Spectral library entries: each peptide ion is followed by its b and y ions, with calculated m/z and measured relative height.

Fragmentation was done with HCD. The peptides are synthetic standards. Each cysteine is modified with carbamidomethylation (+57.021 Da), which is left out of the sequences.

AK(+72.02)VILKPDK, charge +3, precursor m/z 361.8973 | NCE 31
147.113 / 72 = y1
180.100 / 10 = y3++
262.140 / 27 = y2
272.160 / 66 = b2
300.689 / 2 = y5++
357.231 / 3 = y6++
359.193 / 100 = y3
371.229 / 56 = b3
406.766 / 38 = y7++
411.776 / 2 = b7++
484.313 / 25 = b4
487.287 / 19 = y4
506.824 / 42 = y8++
597.397 / 6 = b5
600.372 / 43 = y5
713.456 / 32 = y6
812.524 / 2 = y7

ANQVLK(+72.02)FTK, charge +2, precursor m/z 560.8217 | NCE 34
147.113 / 33 = y1
186.087 / 40 = b2
248.160 / 21 = y2
298.176 / 3 = y4++
314.146 / 29 = b3
354.718 / 4 = y5++
395.229 / 52 = y3
413.214 / 8 = b4
595.345 / 57 = y4
708.429 / 100 = y5
807.497 / 62 = y6
935.556 / 25 = y7

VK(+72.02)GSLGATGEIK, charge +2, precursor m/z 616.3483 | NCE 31
147.113 / 12 = y1
260.197 / 12 = y2
300.192 / 44 = b2
343.198 / 1 = b7++
357.213 / 11 = b3
389.239 / 2 = y3
444.245 / 3 = b4
446.261 / 9 = y4
466.756 / 1 = y10++
486.753 / 1 = b10++
547.309 / 10 = y5
557.329 / 1 = b5
566.814 / 17 = y11++
614.351 / 1 = b6
618.346 / 6 = y6
675.367 / 30 = y7
685.388 / 1 = b7
788.451 / 14 = y8
843.457 / 1 = b9
875.483 / 13 = y9
932.505 / 100 = y10
972.500 / 1 = b10
1085.584 / 1 = b11
1132.621 / 7 = y11

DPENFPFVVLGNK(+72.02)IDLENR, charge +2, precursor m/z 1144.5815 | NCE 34
175.119 / 14 = y1
213.087 / 22 = b2
289.162 / 32 = y2
342.130 / 37 = b3
418.204 / 10 = y3
456.173 / 56 = b4
531.289 / 71 = y4
603.241 / 44 = b5
646.315 / 23 = y5
700.294 / 3 = b6
759.400 / 13 = y6
847.362 / 2 = b7
946.430 / 4 = b8
959.516 / 12 = y7
1000.504 / 1 = b17++
1045.499 / 2 = b9
1057.526 / 2 = b18++
1073.559 / 13 = y8
1130.580 / 74 = y9
1243.664 / 68 = y10
1342.733 / 63 = y11
1441.801 / 23 = y12
1588.869 / 13 = y13
1685.922 / 100 = y14
1832.990 / 6 = y15
1947.033 / 2 = y16

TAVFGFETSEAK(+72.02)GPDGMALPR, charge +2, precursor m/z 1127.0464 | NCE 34
173.092 / 42 = b2
175.119 / 17 = y1
272.160 / 19 = b3
272.172 / 50 = y2
385.256 / 15 = y3
419.229 / 4 = b4
456.293 / 15 = y4
476.250 / 5 = b5
587.333 / 3 = y5
623.319 / 5 = b6
644.355 / 76 = y6
752.361 / 4 = b7
759.382 / 6 = y7
856.435 / 28 = y8
913.456 / 100 = y9
1069.484 / 2 = b10
1113.572 / 39 = y10
1184.609 / 42 = y11
1313.652 / 18 = y12
1400.684 / 32 = y13
1501.732 / 38 = y14
1630.774 / 25 = y15
1777.843 / 8 = y16
1834.864 / 16 = y17
1981.921 / 6 = b19
1981.932 / 6 = y18

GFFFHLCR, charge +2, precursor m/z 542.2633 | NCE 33
175.119 / 22 = y1
205.097 / 30 = b2
293.150 / 64 = y4++
335.150 / 19 = y2
352.166 / 16 = b3
366.684 / 23 = y5++
440.218 / 28 = y6++
448.234 / 56 = y3
513.753 / 5 = y7++
585.293 / 100 = y4
636.293 / 4 = b5
732.361 / 87 = y5
749.377 / 3 = b6
879.429 / 62 = y6

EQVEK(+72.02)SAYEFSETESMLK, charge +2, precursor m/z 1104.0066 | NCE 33
147.113 / 42 = y1
258.108 / 100 = b2
260.197 / 15 = y2
357.177 / 23 = b3
391.237 / 10 = y3
478.269 / 36 = y4
536.255 / 15 = y9++
708.360 / 32 = y6
837.402 / 16 = y7
924.434 / 55 = y8
1071.503 / 48 = y9
1363.609 / 28 = y11
1434.646 / 17 = y12
1521.678 / 39 = y13

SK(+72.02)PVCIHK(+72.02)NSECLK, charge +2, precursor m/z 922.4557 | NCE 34
147.113 / 23 = y1
260.197 / 17 = y2
288.155 / 100 = b2
385.208 / 12 = b3
484.277 / 10 = b4

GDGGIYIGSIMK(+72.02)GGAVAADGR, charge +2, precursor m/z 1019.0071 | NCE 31
173.056 / 2 = b2
175.119 / 41 = y1
230.077 / 3 = b3
232.140 / 70 = y2
287.099 / 23 = b4
347.167 / 11 = y3
400.183 / 29 = b5
418.204 / 24 = y4
489.242 / 51 = y5
563.246 / 36 = b6
588.310 / 12 = y6
661.326 / 11 = b13++
676.330 / 16 = b7
681.346 / 2 = y14++
716.369 / 13 = y8
733.352 / 11 = b8
737.888 / 7 = y15++
773.390 / 71 = y9
819.419 / 11 = y16++
820.384 / 19 = b9
875.961 / 2 = y17++
904.472 / 6 = y18++
933.468 / 2 = b10
973.506 / 29 = y10
990.496 / 5 = y20++
1064.508 / 1 = b11
1104.547 / 56 = y11
1217.631 / 25 = y12
1304.663 / 17 = y13
1361.684 / 100 = y14
1378.667 / 1 = b14
1449.704 / 1 = b15
1474.768 / 9 = y15
1548.773 / 1 = b16
1637.832 / 21 = y16
1690.847 / 1 = b18